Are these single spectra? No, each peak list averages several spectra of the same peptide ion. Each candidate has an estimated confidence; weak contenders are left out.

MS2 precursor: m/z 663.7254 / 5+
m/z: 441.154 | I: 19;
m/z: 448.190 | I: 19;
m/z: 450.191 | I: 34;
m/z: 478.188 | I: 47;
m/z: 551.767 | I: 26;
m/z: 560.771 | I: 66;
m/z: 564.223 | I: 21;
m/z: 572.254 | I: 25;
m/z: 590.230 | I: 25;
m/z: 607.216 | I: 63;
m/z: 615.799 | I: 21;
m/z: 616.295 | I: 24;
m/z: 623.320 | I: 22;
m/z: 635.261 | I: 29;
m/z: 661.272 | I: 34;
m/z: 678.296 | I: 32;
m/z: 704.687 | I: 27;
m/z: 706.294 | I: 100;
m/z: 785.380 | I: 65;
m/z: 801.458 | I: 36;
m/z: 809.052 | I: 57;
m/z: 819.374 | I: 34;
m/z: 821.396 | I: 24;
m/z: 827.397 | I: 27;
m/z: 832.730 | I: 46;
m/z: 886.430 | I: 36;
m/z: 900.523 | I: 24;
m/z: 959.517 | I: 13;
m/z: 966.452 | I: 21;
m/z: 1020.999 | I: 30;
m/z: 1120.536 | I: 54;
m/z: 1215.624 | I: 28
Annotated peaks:
785.380  y_7
886.430  y_8
1120.536  y_10
560.771  y_10²⁺
809.052  y_23³⁺
832.730  y_24³⁺
564.223  b_5
635.261  b_6
706.294  b_7
819.374  b_8
551.767  y_10-H2O²⁺
678.296  a_7
450.191  internal-TYGQ
Call: VEYGDAAIAADQAGAHVISHAFPHTYGQPLAH (0.90)
Explained intensity: 53%
Stretches of unproven order: V1-D5, A10-F22, P23-H24, Y26-H32

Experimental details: Material from Zea mays was analysed. The data were collected using CID fragmentation.